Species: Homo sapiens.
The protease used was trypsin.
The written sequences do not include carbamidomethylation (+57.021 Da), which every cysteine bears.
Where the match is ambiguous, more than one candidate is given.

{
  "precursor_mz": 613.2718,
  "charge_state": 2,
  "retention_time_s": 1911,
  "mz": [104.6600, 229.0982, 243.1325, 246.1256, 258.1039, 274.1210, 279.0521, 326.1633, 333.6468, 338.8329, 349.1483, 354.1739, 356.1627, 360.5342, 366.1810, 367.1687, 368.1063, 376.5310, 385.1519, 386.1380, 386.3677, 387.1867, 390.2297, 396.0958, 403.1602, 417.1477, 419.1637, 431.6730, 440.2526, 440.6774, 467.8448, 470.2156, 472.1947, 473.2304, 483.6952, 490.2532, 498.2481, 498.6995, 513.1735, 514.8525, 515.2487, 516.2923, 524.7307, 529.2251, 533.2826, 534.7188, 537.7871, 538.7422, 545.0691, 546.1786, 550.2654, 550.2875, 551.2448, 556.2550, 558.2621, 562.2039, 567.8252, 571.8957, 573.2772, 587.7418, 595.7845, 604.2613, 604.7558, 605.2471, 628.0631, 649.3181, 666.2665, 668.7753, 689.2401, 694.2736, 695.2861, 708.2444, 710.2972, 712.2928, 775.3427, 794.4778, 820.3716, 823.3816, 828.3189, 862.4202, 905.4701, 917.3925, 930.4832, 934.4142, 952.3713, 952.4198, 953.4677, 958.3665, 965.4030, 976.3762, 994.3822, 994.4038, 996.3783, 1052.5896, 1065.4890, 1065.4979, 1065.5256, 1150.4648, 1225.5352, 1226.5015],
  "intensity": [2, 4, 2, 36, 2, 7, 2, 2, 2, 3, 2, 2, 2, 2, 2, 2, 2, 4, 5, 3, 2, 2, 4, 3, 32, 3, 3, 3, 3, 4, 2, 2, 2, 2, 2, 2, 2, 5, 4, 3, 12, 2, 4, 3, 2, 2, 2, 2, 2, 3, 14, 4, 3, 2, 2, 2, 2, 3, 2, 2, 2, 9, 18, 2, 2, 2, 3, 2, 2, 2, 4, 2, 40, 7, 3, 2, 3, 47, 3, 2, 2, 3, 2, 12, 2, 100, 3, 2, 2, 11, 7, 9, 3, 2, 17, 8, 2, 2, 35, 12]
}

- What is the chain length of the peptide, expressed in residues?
  It contains 10 residues.

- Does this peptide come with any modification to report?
  The answer is no.

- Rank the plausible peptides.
  CIELCCGSVK
Reliability: very strong, 99%

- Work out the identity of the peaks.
  int(IE) at 243.1325, a2 at 246.1256, b2 at 274.1210, b3-18 at 385.1519, y4 at 390.2297, b3 at 403.1602, y5 at 550.2654, precursor-18^2 at 604.2613, precursor-17^2 at 604.7558, y6 at 710.2972, y7 at 823.3816, y8-18 at 934.4142, y8 at 952.4198, y9 at 1065.4979, precursor at 1225.5352

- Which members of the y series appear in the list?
  y4, y5, y6, y7, y8 and y9.